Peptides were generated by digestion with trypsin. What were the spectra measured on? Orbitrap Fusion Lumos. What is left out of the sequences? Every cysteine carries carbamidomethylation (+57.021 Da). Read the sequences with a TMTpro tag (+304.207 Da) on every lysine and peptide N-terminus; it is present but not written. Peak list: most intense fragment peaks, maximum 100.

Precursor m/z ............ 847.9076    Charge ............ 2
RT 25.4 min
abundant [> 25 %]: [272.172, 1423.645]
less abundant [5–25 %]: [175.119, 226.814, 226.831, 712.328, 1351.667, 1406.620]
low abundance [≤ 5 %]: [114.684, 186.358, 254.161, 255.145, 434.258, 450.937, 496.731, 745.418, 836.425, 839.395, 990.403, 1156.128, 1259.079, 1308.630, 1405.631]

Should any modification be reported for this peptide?
No.

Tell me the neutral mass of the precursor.
1693.801 Da, the result of (m/z minus 1.00728) times 2.

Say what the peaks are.
| m/z | ion |
|---|---|
| 175.119 | y1+ |
| 254.161 | y2-H2O+ |
| 255.145 | y2-NH3+ |
| 272.172 | y2+ |
| 434.258 | b1+ |
| 712.328 | b9++ |
| 836.425 | b4+ |
| 839.395 | prec-NH3++ |
| 1308.630 | b8+ |
| 1405.631 | b9-H2O+ |
| 1406.620 | b9-NH3+ |
| 1423.645 | b9+ |

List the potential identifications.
{"EMRDQSQEDPR": 0.99}

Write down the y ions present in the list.
y1 and y2.

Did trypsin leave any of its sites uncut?
The sequence shows 1: after R3.

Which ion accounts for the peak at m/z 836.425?
The signal at m/z 836.425 corresponds to b4+, namely the first 4 residues (EMRD), charge 1+.

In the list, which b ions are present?
b1, b4, b8 and b9.